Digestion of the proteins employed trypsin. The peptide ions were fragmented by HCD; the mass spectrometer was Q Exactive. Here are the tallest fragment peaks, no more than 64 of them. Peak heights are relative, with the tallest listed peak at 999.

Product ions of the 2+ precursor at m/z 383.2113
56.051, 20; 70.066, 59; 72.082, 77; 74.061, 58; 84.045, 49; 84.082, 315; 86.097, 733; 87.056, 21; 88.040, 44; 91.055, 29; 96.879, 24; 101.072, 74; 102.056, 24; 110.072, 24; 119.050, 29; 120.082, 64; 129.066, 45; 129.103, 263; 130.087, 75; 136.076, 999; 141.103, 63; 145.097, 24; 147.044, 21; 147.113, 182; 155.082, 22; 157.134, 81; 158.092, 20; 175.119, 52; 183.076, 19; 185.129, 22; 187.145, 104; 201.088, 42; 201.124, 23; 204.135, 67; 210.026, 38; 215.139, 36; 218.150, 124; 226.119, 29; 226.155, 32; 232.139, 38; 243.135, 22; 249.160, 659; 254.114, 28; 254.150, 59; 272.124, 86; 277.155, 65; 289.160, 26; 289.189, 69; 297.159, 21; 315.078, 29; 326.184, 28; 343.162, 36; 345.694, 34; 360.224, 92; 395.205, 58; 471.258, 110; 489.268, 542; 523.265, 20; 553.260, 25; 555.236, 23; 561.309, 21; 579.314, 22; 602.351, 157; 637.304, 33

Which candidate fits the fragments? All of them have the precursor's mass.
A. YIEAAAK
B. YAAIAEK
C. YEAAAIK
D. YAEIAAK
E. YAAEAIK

YIEAAAK, choice A. Tally of matched b and y ions: 7 for A, 2 for B, 2 for C, 4 for D and 2 for E.

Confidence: 99%
Peak labels: [(147.11, "y1"), (218.15, "y2"), (289.19, "y3"), (360.22, "y4"), (489.27, "y5"), (602.35, "y6"), (277.16, "b2"), (129.10, "y1-18"), (130.09, "y1-17"), (201.12, "y2-17"), (471.26, "y5-18"), (249.16, "a2"), (183.08, "int EA-18"), (201.09, "int EA"), (215.14, "int IE-28"), (243.14, "int IE"), (254.11, "int EAA-18"), (272.12, "int EAA"), (343.16, "int EAAA"), (84.05, "E-18 immonium"), (84.08, "K-17 immonium"), (86.10, "L/I immonium"), (102.06, "E immonium"), (136.08, "Y immonium")]